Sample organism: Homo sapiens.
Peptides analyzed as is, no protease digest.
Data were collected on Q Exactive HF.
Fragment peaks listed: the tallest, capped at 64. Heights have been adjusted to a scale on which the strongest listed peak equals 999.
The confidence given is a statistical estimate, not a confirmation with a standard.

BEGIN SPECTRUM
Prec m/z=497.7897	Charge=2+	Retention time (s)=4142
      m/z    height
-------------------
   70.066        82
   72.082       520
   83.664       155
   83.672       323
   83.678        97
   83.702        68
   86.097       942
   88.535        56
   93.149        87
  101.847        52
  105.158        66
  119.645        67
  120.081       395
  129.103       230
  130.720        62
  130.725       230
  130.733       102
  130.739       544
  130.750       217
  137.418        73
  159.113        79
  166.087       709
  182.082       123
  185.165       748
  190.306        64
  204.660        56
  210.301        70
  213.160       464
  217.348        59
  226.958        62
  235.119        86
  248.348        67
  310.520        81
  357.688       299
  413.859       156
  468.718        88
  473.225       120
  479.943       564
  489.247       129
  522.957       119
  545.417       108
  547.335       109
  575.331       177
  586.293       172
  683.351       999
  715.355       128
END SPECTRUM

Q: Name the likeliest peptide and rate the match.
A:
* IVVPPHLGY [very high]

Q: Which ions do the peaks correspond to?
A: 683.351 = y_6+; 86.097 = immonium L/I; 185.165 = a_2+; 72.082 = immonium V; 213.160 = b_2+; 489.247 = y_4+; 182.082 = y_1+; 235.119 = int(PH); 70.066 = immonium P

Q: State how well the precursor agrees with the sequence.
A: Calculation gives m/z 497.7897, hence an error of +0.1 ppm.

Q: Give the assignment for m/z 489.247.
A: Identity of m/z 489.247: y_4+ - the last 4 residues (HLGY), charge 1+.

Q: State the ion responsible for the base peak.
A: The identity of the m/z 683.351 peak is y_6+: the last 6 residues (PPHLGY), charge 1+.